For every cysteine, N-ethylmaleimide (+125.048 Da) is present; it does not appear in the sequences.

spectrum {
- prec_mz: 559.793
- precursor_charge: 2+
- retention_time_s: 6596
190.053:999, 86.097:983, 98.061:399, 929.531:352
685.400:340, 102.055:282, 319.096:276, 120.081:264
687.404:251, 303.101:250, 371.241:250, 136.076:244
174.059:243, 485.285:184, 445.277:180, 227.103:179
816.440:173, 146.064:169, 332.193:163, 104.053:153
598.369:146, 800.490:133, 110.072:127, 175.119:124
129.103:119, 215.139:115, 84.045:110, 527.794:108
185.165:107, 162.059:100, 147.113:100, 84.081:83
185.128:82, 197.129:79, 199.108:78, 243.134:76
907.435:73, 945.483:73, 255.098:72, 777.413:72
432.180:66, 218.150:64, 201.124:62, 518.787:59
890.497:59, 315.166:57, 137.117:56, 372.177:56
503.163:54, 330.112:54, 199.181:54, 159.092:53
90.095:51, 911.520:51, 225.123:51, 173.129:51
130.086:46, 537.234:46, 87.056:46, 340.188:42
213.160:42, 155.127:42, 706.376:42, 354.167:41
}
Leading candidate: (ac)-M(ox)ELEILNAK 0.90
Neutral mass: 1117.571 Da
Ion assignments:
imm. E-H2O 84.05
imm. K-NH3 84.08
imm. L/I 86.10
imm. N 87.06
imm. E 102.06
imm. M 104.05
y(1)-H2O 129.10
y(1)-NH3 130.09
y(1) 147.11
a(1) 162.06
b(1) 190.05
y(2)-NH3 201.12
int EL-CO 215.14
y(2) 218.15
int EL-H2O 225.12
int EL 243.13
b(2)-CH4SO 255.10
y(3)-NH3 315.17
b(2) 319.10
y(3) 332.19
int ELE-H2O 354.17
int ELE 372.18
b(3) 432.18
y(4) 445.28
precursor-CH4SO++ 527.79
y(6) 687.40
y(7) 800.49
y(8)-H2O 911.52
y(8) 929.53

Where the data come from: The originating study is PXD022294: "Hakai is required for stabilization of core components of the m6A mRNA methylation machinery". Sample species: Drosophila melanogaster. Cleaved with trypsin. Mass spectrometer Q Exactive Plus, fragmentation HCD.